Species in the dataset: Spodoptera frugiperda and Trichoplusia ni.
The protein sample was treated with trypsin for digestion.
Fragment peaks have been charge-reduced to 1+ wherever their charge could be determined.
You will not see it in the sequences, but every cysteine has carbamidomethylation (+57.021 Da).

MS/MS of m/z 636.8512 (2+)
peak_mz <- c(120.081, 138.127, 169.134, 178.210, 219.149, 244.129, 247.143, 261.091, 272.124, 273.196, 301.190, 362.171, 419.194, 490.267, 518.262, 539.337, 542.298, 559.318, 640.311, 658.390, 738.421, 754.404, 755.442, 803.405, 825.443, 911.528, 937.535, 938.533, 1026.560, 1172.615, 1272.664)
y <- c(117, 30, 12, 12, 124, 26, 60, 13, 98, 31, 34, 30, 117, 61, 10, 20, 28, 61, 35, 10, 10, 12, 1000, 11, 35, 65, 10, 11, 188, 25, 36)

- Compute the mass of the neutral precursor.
  A neutral mass of 1271.688 Da follows from (m/z − 1.00728) × 2.

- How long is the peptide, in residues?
  The peptide is 12 residues long.

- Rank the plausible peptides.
  - FVN(deam)GVPVPSISR | 99%

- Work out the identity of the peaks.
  {"y5": 559.318, "y6": 658.390, "y7": 755.442, "y9": 911.528, "y10": 1026.560, "b2": 247.143, "b3": 362.171, "b4": 419.194, "b5": 518.262, "y5-NH3": 542.298, "y7-NH3": 738.421, "a2": 219.149, "a5": 490.267, "int VN(deam)G": 272.124, "immonium F": 120.081}

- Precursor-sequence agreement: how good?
  The mass error is +0.4 ppm, as the calculated m/z is 636.8510.

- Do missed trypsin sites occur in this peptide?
  No missed cleavages.

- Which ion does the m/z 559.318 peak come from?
  The identity of the m/z 559.318 peak is y5: the last 5 residues (PSISR), charge 1+.

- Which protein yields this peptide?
  Mannosyl-oligosaccharide alpha-1,2-mannosidase IA (O18498, Spodoptera frugiperda), residues 11 to 22 (not unique: other genes encoding it, 3).